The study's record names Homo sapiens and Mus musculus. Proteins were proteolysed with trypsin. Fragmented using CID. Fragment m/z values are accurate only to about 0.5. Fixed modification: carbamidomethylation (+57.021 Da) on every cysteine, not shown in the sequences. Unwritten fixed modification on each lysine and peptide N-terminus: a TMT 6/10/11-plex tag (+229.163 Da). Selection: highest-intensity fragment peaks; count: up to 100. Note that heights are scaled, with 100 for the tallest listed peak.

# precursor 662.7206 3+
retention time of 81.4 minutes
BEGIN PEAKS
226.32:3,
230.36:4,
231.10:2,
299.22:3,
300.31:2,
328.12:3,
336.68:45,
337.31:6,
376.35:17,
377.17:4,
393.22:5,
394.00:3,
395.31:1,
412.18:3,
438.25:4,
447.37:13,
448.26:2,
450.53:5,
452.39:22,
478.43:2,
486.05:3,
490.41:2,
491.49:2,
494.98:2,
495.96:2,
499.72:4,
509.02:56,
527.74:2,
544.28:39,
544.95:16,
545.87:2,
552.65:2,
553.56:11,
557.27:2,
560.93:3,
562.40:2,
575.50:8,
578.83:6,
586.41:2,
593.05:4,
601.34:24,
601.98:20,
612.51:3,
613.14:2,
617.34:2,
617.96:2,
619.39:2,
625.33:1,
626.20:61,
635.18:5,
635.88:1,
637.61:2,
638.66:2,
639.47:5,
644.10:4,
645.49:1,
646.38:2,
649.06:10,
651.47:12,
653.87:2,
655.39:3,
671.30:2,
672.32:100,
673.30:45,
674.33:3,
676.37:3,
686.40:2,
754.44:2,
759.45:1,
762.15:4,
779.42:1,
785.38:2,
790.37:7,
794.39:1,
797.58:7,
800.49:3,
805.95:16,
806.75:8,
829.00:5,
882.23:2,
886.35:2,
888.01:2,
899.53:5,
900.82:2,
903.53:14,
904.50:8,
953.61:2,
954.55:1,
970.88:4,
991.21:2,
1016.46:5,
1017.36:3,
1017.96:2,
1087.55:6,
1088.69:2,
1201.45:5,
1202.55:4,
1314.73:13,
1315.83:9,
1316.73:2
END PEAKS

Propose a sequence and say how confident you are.
M[Oxidation]ALDNLLANLPQAK (prob. 99%)

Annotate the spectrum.
376.35 (y1 +K), 447.37 (y2 +A), 575.50 (y3 +Q), 672.32 (y4 +P), 336.68 (y4^2), 899.53 (y6 +NL), 486.05 (y7^2 +A), 676.37 (b4), 790.37 (b5 +N), 903.53 (b6 +L), 452.39 (b6^2), 509.02 (b7^2 +L), 1087.55 (b8 +A), 544.28 (b8^2), 601.34 (b9^2 +N), 1314.73 (b10 +L), 953.61 (y7-NH3), 649.06 (b10-H2O^2), 805.95 (b13^2 or y13^2), 673.30 (y4 isotope), 904.50 (b6 isotope), 954.55 (y7-NH3 isotope), 1088.69 (b8 isotope), 1315.83 (b10 isotope)